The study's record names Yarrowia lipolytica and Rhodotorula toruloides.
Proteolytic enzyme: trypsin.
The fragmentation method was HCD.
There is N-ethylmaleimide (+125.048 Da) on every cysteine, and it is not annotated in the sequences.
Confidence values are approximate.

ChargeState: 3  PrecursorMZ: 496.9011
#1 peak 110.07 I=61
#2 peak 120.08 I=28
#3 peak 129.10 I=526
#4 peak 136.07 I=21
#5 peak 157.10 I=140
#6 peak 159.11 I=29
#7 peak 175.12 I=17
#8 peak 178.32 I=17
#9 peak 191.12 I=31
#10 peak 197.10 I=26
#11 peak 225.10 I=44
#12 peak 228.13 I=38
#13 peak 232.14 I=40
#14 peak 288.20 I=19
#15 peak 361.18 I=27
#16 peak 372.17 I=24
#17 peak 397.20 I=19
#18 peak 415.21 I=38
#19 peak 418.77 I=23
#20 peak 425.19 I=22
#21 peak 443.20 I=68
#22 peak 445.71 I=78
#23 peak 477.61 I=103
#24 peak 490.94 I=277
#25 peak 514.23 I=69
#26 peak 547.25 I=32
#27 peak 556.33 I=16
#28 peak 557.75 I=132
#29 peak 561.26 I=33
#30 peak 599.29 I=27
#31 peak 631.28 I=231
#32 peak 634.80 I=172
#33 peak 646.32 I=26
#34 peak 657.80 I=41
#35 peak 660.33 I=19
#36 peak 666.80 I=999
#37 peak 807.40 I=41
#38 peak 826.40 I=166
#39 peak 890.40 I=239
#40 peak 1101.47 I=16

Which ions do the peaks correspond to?
175.12 -> y1 +R; 232.14 -> y2 +G; 361.18 -> y3 +E; 547.25 -> y5 +GE; 646.32 -> y6 +V; 890.40 -> y8 +PM(+15.99); 445.71 -> y8 2+; 514.23 -> y9 2+ +H; 557.75 -> y10 2+ +S; 631.28 -> y11 2+ +F; 666.80 -> y12 2+ +A; 157.10 -> b2 +GV; 228.13 -> b3 +A; 826.40 -> y8-CH4SO; 599.29 -> y11-CH4SO 2+; 634.80 -> y12-CH4SO 2+; 129.10 -> a2; 197.10 -> internal-SH-CO; 225.10 -> internal-SH; 372.17 -> internal-FSH; 443.20 -> internal-AFSH; 110.07 -> immonium H; 120.08 -> immonium F

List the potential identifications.
GVAFSHPM(+15.99)VGEEGR [firm, 99%]

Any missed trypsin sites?
None were missed.

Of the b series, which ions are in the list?
b2 and b3.

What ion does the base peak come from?
The ion y12 2+ gives the peak at m/z 666.80; it corresponds to the last 12 residues (AFSHPMVGEEGR), charge 2+.